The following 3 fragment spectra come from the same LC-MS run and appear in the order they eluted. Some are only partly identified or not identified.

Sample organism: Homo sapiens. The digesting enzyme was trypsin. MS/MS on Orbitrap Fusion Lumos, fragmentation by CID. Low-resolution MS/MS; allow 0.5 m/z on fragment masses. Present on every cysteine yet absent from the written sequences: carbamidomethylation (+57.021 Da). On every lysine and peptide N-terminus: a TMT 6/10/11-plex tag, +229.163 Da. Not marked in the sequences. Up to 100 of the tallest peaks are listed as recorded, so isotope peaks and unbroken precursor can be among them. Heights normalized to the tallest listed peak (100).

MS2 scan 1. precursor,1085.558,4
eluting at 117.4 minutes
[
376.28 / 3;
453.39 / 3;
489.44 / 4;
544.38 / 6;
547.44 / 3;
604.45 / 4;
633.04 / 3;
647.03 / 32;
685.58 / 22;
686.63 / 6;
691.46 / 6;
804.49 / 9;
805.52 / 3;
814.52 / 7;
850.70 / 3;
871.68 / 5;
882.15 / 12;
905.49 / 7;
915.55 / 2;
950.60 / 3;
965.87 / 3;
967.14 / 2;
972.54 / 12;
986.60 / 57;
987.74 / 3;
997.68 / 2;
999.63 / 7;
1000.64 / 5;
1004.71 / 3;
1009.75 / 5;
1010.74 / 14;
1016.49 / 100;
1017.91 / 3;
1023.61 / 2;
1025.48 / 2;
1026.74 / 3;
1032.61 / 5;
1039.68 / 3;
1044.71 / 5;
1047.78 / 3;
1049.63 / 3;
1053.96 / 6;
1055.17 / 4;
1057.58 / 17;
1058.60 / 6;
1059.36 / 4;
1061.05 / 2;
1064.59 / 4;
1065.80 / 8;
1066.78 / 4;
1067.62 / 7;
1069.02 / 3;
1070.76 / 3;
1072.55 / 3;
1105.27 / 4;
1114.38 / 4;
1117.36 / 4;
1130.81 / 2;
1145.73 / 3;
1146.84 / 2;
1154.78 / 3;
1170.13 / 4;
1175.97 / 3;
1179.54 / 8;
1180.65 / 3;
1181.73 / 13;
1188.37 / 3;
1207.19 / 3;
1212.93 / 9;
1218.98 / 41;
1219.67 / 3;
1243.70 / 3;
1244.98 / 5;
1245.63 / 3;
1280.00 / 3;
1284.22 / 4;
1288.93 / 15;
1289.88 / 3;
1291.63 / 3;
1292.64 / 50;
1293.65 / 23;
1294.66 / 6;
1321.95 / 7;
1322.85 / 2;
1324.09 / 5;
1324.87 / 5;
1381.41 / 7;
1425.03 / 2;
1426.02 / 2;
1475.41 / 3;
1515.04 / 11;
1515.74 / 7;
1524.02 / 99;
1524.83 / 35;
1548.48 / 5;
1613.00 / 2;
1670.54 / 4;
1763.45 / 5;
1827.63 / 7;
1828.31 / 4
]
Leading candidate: NAEFLTCNIPTSNASNNMVTTEKVEN(deam)GQEPVIK at M+1
Chance of being right: 0.90
Molecular formula: C177[13C]12H308N45[15N]3O63S2
Matched intensity: 51%
Backbone bonds with an ion: 16 of 32
Protein's organism: Homo sapiens
Labelled peaks:
| m/z | ion |
|---|---|
| 376.28 | y1 |
| 489.44 | y2 |
| 685.58 | y4 |
| 814.52 | y5 |
| 999.63 | y7 |
| 1243.70 | y9 |
| 1288.93 | y19^2 |
| 1381.41 | y21^2 |
| 1475.41 | y23^2 |
| 1524.02 | y24^2 |
| 1016.49 | y24^3 |
| 544.38 | b3 |
| 691.46 | b4 |
| 804.49 | b5 |
| 905.49 | b6 |
| 1179.54 | b8 |
| 1292.64 | b9 |
| 647.03 | b9^2 |
| 882.15 | b14^2 |
| 1548.48 | b24^2 |
| 1613.00 | b25^2 |
| 1515.04 | y24-18^2 |
| 686.63 | y4+i |
| 805.52 | b5+i |
| 1000.64 | y7+i |
| 1180.65 | b8+i |
| 1293.65 | b9+i |

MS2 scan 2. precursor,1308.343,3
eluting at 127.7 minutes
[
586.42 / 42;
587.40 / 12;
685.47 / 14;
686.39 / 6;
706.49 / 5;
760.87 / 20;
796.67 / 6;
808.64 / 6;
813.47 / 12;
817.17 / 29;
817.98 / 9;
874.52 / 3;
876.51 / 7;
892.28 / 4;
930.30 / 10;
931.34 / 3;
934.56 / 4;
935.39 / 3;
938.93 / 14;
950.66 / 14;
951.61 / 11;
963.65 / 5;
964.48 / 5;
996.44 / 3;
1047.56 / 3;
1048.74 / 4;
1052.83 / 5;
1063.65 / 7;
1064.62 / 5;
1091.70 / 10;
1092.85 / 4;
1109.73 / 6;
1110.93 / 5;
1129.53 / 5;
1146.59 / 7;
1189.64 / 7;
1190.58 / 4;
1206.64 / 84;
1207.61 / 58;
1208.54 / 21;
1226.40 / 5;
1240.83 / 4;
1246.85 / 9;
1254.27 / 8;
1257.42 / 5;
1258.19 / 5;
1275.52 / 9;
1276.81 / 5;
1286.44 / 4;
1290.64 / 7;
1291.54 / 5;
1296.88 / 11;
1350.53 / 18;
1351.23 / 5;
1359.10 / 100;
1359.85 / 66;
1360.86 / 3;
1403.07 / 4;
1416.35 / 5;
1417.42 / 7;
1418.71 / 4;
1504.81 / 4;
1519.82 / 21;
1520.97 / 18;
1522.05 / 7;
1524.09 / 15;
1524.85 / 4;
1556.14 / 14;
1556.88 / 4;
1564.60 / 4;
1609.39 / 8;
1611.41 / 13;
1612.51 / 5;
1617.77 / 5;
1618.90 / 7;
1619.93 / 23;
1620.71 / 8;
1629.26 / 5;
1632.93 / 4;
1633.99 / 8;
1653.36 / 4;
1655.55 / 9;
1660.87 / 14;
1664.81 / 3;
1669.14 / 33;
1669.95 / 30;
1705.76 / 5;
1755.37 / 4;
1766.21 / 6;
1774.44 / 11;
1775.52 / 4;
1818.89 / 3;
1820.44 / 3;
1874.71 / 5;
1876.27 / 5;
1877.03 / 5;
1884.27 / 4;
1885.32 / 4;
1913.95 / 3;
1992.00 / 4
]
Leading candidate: GQYQGLSQDPNSLSNLDQDLPN(deam)NMIHQVPIK
Chance of being right: 0.35
Runners-up: GQYQGLSQDPNSLSNLDQ(deam)DLPNNMIHQVPIK (prob. 0.35); GQYQGLSQDPNSLSNLDQDLPNN(deam)MIHQVPIK (prob. 0.10)
Positional isomers that this scan does not fully resolve.
Protein's organism: Homo sapiens
Labelled peaks (top candidate):
| m/z | ion |
|---|---|
| 586.42 | y3 |
| 685.47 | y4 |
| 813.47 | y5 |
| 950.66 | y6 |
| 760.87 | y11^2 |
| 1633.99 | y12 |
| 1992.00 | y15 |
| 1359.10 | y22^2 |
| 1524.09 | y25^2 |
| 1609.39 | y27^2 |
| 706.49 | b4 |
| 876.51 | b6 |
| 963.65 | b7 |
| 1091.70 | b8 |
| 1206.64 | b9 |
| 1504.81 | b12 |
| 1617.77 | b13 |
| 1556.14 | b26^2 |
| 1619.93 | b27^2 |
| 1669.14 | b28^2 |
| 1774.44 | b30^2 |
| 1189.64 | b9-17 |
| 1913.95 | b16-18 |
| 938.93 | y14^2 or y23-18^3 |
| 587.40 | y3+i |
| 686.39 | y4+i |
| 1092.85 | b8+i |
| 1190.58 | b9-17+i |
| 1207.61 | b9+i |

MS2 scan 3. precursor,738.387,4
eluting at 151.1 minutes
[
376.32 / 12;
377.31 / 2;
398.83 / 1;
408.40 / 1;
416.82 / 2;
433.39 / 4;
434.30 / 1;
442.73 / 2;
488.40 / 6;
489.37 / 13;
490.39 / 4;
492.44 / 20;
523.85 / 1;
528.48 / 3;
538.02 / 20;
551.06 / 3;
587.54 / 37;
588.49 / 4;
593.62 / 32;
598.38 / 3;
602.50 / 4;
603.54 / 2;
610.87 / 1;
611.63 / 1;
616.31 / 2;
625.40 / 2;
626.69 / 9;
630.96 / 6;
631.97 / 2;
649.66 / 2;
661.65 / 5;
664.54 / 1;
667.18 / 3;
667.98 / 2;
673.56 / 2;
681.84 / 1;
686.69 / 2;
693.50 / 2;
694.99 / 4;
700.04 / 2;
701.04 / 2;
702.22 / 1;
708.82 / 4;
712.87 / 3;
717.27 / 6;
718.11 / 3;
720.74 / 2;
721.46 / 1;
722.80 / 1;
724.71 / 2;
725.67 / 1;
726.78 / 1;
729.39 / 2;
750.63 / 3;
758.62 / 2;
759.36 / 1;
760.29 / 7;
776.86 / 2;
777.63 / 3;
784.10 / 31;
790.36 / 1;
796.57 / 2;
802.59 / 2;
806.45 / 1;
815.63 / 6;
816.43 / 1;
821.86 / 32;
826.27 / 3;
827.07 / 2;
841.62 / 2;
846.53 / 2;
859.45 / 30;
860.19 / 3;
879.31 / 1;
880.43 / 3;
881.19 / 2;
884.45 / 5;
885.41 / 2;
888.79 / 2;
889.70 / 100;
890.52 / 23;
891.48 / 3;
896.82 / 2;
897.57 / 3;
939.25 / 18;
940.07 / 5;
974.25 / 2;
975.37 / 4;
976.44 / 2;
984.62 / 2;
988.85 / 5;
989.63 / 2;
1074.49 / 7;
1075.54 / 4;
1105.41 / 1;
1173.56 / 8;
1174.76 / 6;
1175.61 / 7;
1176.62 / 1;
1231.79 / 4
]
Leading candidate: NAIDDGCVVPGAGAVEVAMAEALIK and a sodium ion in place of a proton (+21.982 Da), position not fixed by the fragments
Chance of being right: 0.90
Protein's organism: Homo sapiens
Labelled peaks:
| m/z | ion |
|---|---|
| 376.32 | y1 |
| 489.37 | y2 |
| 602.50 | y3 |
| 889.70 | y16^2 |
| 939.25 | y17^2 |
| 528.48 | b3 |
| 975.37 | b7 |
| 1074.49 | b8 |
| 538.02 | b8^2 |
| 1173.56 | b9 |
| 587.54 | b9^2 |
| 1231.79 | b23^2 |
| 377.31 | y1+i |
| 490.39 | y2+i |
| 603.54 | y3+i |
| 976.44 | b7+i |
| 1075.54 | b8+i |